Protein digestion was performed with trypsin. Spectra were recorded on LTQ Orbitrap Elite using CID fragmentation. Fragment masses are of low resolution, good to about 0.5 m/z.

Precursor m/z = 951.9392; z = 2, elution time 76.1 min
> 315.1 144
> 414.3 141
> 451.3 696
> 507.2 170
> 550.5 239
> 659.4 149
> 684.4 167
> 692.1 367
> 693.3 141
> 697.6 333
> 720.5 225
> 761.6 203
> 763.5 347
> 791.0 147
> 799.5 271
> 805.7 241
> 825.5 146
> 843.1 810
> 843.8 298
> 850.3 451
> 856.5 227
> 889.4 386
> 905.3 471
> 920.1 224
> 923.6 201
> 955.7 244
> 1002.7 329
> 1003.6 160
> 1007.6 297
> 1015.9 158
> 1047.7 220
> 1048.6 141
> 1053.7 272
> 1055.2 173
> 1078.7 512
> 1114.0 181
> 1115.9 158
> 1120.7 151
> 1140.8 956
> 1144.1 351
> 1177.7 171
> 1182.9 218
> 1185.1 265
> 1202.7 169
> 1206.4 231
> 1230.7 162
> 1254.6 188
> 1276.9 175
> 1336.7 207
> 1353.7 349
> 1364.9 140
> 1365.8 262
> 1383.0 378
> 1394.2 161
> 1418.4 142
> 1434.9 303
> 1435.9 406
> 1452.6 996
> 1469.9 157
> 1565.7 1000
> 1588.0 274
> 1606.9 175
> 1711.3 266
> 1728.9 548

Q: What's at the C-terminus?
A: Arginine, R.

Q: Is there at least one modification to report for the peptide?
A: Yes, formylation on the N-terminus.

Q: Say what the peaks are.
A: 451.3 (y3), 550.5 (y4), 697.6 (y5), 825.5 (y6), 1053.7 (y8), 1140.8 (y9), 1383.0 (y11), 692.1 (y11²⁺), 799.5 (y13²⁺), 856.5 (y14²⁺), 763.5 (b6), 850.3 (b7), 1078.7 (b9), 1206.4 (b10), 1353.7 (b11), 1452.6 (b12), 1565.7 (b13), 1728.9 (b14), 1364.9 (y11-H2O), 1365.8 (y11-NH3), 1336.7 (b11-NH3)

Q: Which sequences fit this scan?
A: (+27.99)-YNSQNQSNNQFVLYR [highly likely]